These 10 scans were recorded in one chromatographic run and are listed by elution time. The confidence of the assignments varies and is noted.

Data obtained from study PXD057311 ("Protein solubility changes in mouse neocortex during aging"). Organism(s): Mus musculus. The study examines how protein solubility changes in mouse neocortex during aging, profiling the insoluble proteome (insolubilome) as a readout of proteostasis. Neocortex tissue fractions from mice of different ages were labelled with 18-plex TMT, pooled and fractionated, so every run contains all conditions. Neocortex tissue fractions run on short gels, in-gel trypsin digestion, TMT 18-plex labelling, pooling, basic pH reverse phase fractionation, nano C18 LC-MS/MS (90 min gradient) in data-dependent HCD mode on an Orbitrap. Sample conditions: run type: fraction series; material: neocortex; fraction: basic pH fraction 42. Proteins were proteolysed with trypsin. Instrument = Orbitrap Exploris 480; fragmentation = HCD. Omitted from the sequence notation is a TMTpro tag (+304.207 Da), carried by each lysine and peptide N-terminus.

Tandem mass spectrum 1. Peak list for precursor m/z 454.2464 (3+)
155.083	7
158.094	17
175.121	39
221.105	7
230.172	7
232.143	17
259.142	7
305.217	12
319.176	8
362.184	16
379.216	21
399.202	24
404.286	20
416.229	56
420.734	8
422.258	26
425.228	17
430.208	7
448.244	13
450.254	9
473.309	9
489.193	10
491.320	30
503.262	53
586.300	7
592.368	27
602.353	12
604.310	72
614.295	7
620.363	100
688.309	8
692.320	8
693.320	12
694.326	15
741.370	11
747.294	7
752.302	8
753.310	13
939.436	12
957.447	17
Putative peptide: VSEHTSPGSR [99%]
Mods: only the fixed ones | Error: +7.8 ppm | Bond coverage: 8 of 9 | From protein: Protocadherin gamma A11 (Pcdhga11, Q91XY8)
Fragment ions: int PG at 155.083, y1-NH3 at 158.094, y1 at 175.121, intact tag at 305.217, y3 at 319.176, y7-H2O++ at 362.184, b4++ at 379.216, y4-NH3 at 399.202, b1 at 404.286, y4 at 416.229, b5-H2O++ at 420.734, precursor-H2O+++ at 448.244, b2-H2O at 473.309, b2 at 491.320, y5 at 503.262, y6-H2O at 586.300, a3 at 592.368, b3-H2O at 602.353, y6 at 604.310, b3 at 620.363, y7 at 741.370, y9-H2O at 939.436, y9 at 957.447

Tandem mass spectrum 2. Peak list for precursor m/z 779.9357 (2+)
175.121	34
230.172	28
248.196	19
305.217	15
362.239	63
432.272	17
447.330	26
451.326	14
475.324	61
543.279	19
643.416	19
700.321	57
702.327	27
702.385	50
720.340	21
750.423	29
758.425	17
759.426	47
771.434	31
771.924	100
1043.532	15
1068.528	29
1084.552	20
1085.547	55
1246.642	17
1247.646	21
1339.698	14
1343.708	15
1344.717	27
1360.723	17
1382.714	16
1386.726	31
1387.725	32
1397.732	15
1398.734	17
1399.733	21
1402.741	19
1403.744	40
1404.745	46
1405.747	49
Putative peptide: GIPAPEEERTR [99%]
Mods: only the fixed ones | Error: +8.5 ppm | Bond coverage: 5 of 10 | From protein: Activator of 90 kDa heat shock protein ATPase homolog 1 (Ahsa1, Q8BK64)
Fragment ions: y1 at 175.121, intact tag at 305.217, b1 at 362.239, y3 at 432.272, a2 at 447.330, b2 at 475.324, b4 at 643.416, y9 at 1084.552

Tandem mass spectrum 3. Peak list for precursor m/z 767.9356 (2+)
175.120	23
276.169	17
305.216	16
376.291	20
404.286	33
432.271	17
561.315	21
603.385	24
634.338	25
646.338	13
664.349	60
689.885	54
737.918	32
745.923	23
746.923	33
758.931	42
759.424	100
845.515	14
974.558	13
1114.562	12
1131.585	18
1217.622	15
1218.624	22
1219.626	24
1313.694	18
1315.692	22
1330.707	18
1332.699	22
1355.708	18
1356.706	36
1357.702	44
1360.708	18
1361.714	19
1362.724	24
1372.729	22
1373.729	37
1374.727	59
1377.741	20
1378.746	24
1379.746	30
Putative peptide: VAQLEEERTR [99%]
Mods: only the fixed ones | Error: +8.5 ppm | Bond coverage: 7 of 9 | From protein: Myosin-14 (Myh14, Q6URW6)
Fragment ions: y1 at 175.120, y2 at 276.169, intact tag at 305.216, a1 at 376.291, b1 at 404.286, y3 at 432.271, y4 at 561.315, b3 at 603.385, precursor-H2O++ at 758.931, precursor-NH3++ at 759.424, b5 at 845.515, b6 at 974.558, y9-NH3 at 1114.562, y9 at 1131.585

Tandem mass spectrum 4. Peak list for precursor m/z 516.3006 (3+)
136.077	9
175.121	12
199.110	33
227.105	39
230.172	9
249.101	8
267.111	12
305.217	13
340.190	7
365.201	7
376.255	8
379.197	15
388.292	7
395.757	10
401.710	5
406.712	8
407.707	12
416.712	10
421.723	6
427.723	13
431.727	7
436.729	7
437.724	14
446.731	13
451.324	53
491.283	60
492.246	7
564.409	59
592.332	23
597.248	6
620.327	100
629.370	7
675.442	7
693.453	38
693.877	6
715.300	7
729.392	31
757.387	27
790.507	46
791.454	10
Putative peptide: ADEHPELK [98%]
Mods: only the fixed ones | Error: +9.8 ppm | Bond coverage: 7 of 7 | From protein: A-kinase anchor protein SPHKAP (Sphkap, Q6NSW3)
Fragment ions: int PE-CO at 199.110, int PE at 227.105, int EH-H2O at 249.101, int EH at 267.111, intact tag at 305.217, int PEL at 340.190, b1 at 376.255, b4++ at 379.197, y4++ at 395.757, b5++ at 427.723, y1 at 451.324, b2 at 491.283, b6++ at 492.246, y2 at 564.409, a3 at 592.332, b3 at 620.327, y3-H2O at 675.442, y3 at 693.453, a4 at 729.392, b4 at 757.387, y4 at 790.507

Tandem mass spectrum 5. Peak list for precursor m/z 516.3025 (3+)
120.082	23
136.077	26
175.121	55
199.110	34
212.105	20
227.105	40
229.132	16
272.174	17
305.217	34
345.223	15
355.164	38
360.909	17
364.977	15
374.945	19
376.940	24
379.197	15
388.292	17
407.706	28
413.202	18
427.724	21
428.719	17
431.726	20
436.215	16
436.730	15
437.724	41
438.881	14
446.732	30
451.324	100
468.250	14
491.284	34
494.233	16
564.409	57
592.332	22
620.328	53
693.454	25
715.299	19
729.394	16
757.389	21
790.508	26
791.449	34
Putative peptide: ADEHPELK [85%]
Mods: only the fixed ones | Error: +13.5 ppm | Bond coverage: 6 of 7 | From protein: A-kinase anchor protein SPHKAP (Sphkap, Q6NSW3)
Fragment ions: intact tag at 305.217, b4++ at 379.197, b5++ at 427.724, y1 at 451.324, b2 at 491.284, y2 at 564.409, a3 at 592.332, b3 at 620.328, y3 at 693.454, a4 at 729.394, b4 at 757.389, y4 at 790.508

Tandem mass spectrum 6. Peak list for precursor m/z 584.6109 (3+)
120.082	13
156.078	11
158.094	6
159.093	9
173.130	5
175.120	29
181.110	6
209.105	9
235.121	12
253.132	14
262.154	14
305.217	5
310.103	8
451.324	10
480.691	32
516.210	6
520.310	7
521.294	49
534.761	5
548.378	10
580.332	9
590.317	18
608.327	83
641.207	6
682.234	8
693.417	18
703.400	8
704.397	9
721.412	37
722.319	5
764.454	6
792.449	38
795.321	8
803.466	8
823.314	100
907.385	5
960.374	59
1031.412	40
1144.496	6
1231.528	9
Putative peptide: TDSM(ox)SSTASSTSNR [30%]
Fragment ions: y1-NH3 at 158.094, y1 at 175.120, intact tag at 305.217, b2 at 521.294, a3 at 580.332, b3-H2O at 590.317, b3 at 608.327, y11 at 1144.496, y12 at 1231.528

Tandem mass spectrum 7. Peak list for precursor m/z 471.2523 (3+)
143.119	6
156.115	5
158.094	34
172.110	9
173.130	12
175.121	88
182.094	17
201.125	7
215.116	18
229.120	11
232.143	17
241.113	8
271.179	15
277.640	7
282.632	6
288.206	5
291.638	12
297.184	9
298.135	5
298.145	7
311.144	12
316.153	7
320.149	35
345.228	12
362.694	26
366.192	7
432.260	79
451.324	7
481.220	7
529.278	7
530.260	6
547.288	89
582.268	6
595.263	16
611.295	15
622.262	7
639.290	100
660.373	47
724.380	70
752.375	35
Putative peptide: M(ox)EERNISGR [35%]
Fragment ions: y1-NH3 at 158.094, y1 at 175.121, y2-NH3 at 215.116, y2 at 232.143, y4 at 432.260, y5-NH3 at 529.278, b6++ at 547.288

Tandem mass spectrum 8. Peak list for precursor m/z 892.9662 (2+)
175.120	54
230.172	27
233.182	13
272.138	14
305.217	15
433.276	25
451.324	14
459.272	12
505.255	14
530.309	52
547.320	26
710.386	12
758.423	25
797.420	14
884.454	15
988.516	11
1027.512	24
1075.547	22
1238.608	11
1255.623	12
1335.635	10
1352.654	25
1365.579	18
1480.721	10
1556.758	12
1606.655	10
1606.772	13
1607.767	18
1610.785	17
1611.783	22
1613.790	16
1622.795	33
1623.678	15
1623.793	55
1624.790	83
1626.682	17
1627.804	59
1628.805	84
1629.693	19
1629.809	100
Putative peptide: QNYSTEVEAAVNR [99%]
Mods: only the fixed ones | Error: +8.6 ppm | Bond coverage: 8 of 12
Fragment ions: y1 at 175.120, y2-NH3 at 272.138, intact tag at 305.217, b1 at 433.276, y4 at 459.272, y5 at 530.309, b2 at 547.320, b3 at 710.386, y7 at 758.423, b4 at 797.420, precursor-NH3++ at 884.454, y9 at 988.516, b6 at 1027.512, y10 at 1075.547, y11 at 1238.608, b8 at 1255.623, y12-NH3 at 1335.635, y12 at 1352.654

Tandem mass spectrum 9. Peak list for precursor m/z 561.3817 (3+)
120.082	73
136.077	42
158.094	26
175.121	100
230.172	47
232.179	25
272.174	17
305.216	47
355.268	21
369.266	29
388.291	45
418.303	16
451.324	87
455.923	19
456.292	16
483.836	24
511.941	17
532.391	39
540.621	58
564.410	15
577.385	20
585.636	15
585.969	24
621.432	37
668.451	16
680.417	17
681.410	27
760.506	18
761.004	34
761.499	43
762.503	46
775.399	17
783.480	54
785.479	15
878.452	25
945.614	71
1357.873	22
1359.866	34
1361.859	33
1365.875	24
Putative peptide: KPNLGLK [65%]
Fragment ions: intact tag at 305.216, b1++ at 369.266, y1 at 451.324, y2 at 564.410, y3 at 621.432, y6 at 945.614

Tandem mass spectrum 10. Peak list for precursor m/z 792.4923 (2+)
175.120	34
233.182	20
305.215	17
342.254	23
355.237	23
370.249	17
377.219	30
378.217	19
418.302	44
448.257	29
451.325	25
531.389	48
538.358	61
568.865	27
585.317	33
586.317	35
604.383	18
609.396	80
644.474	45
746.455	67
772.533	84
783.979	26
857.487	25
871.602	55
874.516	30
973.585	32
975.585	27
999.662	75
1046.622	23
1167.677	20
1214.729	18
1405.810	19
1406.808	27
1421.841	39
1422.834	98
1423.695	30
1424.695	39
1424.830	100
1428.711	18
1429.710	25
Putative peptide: none found